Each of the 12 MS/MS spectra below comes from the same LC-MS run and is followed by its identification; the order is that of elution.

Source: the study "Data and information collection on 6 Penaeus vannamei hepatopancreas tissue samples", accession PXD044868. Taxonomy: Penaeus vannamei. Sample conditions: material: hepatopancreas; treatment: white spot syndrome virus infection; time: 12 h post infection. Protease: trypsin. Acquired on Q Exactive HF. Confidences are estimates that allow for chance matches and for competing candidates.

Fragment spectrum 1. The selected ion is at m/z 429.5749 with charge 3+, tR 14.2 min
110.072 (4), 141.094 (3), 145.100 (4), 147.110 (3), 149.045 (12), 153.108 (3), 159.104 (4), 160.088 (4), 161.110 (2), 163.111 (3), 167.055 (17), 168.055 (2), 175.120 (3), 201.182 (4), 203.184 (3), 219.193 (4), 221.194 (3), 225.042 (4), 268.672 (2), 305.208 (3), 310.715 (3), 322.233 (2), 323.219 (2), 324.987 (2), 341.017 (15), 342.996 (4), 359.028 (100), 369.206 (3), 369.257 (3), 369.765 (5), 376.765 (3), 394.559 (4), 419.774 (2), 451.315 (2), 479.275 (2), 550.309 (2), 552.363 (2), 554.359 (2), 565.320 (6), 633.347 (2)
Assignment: [iTRAQ8plex]-SSATAPVHGR (90%)
Explained intensity: 9%
Cleavages seen: 5 of 9
Protein match: Uncharacterized protein (C7M84_007777, A0A3R7P2P3)
Position in protein: 253-262
Fragment assignments:
  175.120 y1
  369.206 y3
  565.320 y5
  479.275 b2
  550.309 b3
  633.347 b4-H2O
  110.072 imm H

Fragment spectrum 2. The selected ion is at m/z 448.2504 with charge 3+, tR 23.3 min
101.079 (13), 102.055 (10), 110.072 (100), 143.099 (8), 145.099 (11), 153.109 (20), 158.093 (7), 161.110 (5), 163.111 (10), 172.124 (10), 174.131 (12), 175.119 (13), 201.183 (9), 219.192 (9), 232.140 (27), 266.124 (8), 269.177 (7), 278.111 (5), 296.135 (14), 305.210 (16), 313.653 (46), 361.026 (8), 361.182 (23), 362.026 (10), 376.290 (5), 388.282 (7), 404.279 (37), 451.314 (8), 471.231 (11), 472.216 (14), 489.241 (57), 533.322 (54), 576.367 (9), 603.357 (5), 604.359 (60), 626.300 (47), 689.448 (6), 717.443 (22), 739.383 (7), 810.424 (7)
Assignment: [iTRAQ8plex]-VEALHQEGR (99%)
Explained intensity: 77%
Cleavages seen: 8 of 8
Fragment assignments:
  175.119 y1
  232.140 y2
  361.182 y3
  489.241 y4
  626.300 y5
  313.653 y5^2+
  739.383 y6
  810.424 y7
  404.279 b1
  533.322 b2
  604.359 b3
  717.443 b4
  158.093 y1-NH3
  471.231 y4-H2O
  472.216 y4-NH3
  576.367 a3
  689.448 a4
  266.124 internal-HQ
  102.055 imm E
  110.072 imm H
  305.210 whole tag

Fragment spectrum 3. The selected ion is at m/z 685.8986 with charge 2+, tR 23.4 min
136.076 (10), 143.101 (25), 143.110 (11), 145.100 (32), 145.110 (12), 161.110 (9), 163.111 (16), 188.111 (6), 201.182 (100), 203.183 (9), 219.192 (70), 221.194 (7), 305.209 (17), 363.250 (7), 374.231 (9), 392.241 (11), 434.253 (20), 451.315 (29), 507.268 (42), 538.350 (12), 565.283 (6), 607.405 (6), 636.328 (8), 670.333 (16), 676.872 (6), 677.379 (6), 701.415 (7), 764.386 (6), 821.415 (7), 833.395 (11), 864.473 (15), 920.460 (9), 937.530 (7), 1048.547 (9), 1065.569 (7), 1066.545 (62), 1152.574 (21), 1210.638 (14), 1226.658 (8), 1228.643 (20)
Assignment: [iTRAQ8plex]-EMAQGVK[iTRAQ8plex] (90%)
Explained intensity: 15%
Cleavages seen: 5 of 6
Fragment assignments:
  451.315 y1
  607.405 y3
  937.530 y6
  434.253 b1
  636.328 b3
  764.386 b4
  821.415 b5
  677.379 parent-NH3^2+
  305.209 whole tag

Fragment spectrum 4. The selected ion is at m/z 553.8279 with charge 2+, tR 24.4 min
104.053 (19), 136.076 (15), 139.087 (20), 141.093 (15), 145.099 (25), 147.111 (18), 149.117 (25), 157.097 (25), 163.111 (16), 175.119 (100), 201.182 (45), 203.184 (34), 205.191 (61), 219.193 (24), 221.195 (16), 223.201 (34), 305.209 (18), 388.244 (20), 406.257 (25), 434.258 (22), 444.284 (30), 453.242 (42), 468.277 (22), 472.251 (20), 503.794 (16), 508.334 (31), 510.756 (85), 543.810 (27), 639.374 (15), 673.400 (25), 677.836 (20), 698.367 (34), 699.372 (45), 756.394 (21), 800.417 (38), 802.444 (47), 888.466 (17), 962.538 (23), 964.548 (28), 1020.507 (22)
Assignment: [iTRAQ8plex]-ELGVGTAR (90%)
Explained intensity: 14%
Cleavages seen: 2 of 7
Fragment assignments:
  175.119 y1
  673.400 y7
  434.258 b1
  406.257 a1

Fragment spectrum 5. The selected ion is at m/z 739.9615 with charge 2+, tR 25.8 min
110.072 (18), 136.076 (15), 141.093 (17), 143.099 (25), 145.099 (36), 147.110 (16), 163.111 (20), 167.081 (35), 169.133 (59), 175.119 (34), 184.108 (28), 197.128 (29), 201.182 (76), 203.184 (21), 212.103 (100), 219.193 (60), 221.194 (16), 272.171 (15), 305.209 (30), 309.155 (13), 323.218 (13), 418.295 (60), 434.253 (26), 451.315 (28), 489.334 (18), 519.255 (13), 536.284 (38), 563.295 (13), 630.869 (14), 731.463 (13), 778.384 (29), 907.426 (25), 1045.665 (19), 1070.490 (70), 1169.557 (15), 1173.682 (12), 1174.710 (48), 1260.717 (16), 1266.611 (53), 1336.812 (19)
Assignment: [iTRAQ8plex]-EELVK[iTRAQ8plex]PR (90%)
Explained intensity: 11%
Cleavages seen: 4 of 6
Protein match: 8-lipoxygenase (C7M84_000463, A0A423TWI3)
Position in protein: 526-532
Fragment assignments:
  175.119 y1
  272.171 y2
  1045.665 y6
  434.253 b1
  563.295 b2
  305.209 whole tag

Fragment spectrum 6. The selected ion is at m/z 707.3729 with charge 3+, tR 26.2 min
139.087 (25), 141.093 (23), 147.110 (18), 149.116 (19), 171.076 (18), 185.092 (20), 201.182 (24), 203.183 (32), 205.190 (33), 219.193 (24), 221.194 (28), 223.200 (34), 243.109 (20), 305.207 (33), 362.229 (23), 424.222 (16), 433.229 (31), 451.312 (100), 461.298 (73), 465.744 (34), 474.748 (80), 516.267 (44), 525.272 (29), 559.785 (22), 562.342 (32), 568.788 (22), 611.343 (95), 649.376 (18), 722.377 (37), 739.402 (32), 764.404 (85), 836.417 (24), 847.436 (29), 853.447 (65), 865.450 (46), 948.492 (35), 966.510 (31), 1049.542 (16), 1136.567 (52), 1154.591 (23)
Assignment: [iTRAQ8plex]-GVTSDTTTSLNQC[Carbamidomethyl]K[iTRAQ8plex] (99%)
Explained intensity: 57%
Cleavages seen: 12 of 13
Fragment assignments:
  451.312 y1
  611.343 y2
  739.402 y3
  853.447 y4
  362.229 b1
  461.298 b2
  562.342 b3
  649.376 b4
  764.404 b5
  865.450 b6
  966.510 b7
  1154.591 b9
  722.377 y3-NH3
  836.417 y4-NH3
  847.436 b6-H2O
  948.492 b7-H2O
  1049.542 b8-H2O
  1136.567 b9-H2O

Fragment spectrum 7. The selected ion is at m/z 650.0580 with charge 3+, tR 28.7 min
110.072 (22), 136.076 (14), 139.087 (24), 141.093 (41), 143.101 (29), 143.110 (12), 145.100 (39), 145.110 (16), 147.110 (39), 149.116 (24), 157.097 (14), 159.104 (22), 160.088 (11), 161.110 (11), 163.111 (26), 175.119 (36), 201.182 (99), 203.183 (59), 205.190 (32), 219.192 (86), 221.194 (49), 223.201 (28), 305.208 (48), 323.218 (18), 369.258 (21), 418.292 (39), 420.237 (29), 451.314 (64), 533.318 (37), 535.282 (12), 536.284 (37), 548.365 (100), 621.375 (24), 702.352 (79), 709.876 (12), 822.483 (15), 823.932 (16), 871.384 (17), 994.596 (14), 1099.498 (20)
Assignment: [iTRAQ8plex]-K[iTRAQ8plex]IQENFEK[iTRAQ8plex] (90%)
Explained intensity: 6%
Cleavages seen: 2 of 7
Fragment assignments:
  451.314 y1
  369.258 b1^2+

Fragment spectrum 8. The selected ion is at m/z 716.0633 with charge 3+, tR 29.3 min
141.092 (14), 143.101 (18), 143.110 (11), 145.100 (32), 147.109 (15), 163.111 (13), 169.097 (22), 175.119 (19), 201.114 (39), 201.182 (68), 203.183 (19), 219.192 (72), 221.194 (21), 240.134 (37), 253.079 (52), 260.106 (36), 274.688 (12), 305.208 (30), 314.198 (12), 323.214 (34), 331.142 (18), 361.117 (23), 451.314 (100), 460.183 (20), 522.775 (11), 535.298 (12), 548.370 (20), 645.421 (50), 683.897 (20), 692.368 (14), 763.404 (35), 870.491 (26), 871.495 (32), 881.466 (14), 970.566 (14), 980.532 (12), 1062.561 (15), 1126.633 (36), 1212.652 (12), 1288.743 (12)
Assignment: [iTRAQ8plex]-AGMQAPTTPAAAEPPK[iTRAQ8plex] (90%)
Explained intensity: 31%
Cleavages seen: 6 of 15
Fragment assignments:
  451.314 y1
  548.370 y2
  274.688 y2^2+
  645.421 y3
  323.214 y3^2+
  692.368 b4
  763.404 b5
  1062.561 b8
  240.134 internal-PAA
  331.142 internal-MQA

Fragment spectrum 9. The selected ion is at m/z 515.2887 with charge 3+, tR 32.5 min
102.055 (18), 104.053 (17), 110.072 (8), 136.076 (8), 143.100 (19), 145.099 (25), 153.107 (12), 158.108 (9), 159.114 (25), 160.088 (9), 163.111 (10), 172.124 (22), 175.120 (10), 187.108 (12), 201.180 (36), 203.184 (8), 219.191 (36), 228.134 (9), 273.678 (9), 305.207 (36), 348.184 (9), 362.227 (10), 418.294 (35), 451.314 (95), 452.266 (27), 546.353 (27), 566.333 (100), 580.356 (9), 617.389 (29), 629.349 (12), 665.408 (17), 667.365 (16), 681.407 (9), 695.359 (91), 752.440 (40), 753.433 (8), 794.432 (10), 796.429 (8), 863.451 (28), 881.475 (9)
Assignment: [iTRAQ8plex]-LQAMDTEK[iTRAQ8plex] (99%)
Explained intensity: 30%
Cleavages seen: 7 of 7
Fragment assignments:
  451.314 y1
  580.356 y2
  681.407 y3
  796.429 y4
  418.294 b1
  546.353 b2
  617.389 b3
  863.451 b5
  102.055 imm E
  104.053 imm M

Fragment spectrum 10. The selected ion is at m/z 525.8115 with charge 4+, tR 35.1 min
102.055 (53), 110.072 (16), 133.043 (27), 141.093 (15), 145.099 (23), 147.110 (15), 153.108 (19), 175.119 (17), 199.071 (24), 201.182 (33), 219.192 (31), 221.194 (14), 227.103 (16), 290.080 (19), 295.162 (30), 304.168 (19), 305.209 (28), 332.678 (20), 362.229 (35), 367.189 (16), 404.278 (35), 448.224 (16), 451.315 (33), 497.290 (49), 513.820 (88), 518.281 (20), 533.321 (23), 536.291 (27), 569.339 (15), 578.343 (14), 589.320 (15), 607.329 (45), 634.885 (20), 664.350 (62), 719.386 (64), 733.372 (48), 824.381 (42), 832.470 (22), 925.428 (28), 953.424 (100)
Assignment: [iTRAQ8plex]-VEADILEPK[iTRAQ8plex]PQPR (99%)
Explained intensity: 28%
Cleavages seen: 7 of 12
Protein match: Dihydropyrimidine dehydrogenase [NADP(+)] (C7M84_010710, A0A3R7MVW4)
Position in protein: 908-920
Fragment assignments:
  175.119 y1
  513.820 y6^2+
  578.343 y7^2+
  634.885 y8^2+
  404.278 b1
  533.321 b2
  719.386 b4
  832.470 b5
  569.339 y7-H2O^2+
  102.055 imm E

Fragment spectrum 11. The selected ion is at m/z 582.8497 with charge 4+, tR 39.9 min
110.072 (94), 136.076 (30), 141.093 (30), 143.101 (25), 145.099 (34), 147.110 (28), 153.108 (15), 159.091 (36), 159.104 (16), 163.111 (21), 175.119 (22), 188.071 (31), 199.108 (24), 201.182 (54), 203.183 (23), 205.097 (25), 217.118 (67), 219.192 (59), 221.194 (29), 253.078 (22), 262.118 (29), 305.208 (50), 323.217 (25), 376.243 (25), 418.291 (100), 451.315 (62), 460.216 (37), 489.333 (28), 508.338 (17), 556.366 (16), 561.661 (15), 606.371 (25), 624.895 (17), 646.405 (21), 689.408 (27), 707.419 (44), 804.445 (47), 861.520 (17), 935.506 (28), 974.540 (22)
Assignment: [iTRAQ8plex]-ILDTGFEHDLK[iTRAQ8plex]K[iTRAQ8plex] (99%)
Explained intensity: 26%
Cleavages seen: 6 of 11
Protein match: ATP-dependent RNA helicase (C7M84_025217, A0A423TYW5)
Position in protein: 399-410
Fragment assignments:
  451.315 y1
  556.366 y4^2+
  624.895 y5^2+
  689.408 y6^2+
  561.661 y9^3+
  418.291 b1
  646.405 b3
  110.072 imm H

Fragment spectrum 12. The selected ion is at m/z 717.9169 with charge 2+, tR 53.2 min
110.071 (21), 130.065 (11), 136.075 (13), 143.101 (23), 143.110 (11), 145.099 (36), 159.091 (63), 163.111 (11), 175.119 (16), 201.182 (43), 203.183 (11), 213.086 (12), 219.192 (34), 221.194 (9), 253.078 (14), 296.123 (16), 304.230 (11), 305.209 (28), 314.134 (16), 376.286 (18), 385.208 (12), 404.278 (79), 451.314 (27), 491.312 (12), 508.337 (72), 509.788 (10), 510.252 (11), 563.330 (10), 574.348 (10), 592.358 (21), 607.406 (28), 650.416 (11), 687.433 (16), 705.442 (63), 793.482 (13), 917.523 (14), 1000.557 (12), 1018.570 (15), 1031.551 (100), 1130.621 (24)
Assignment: [iTRAQ8plex]-VPIEELFQR (90%)
Explained intensity: 23%
Cleavages seen: 3 of 8
Fragment assignments:
  175.119 y1
  563.330 y4
  1031.551 y8
  404.278 b1
  376.286 a1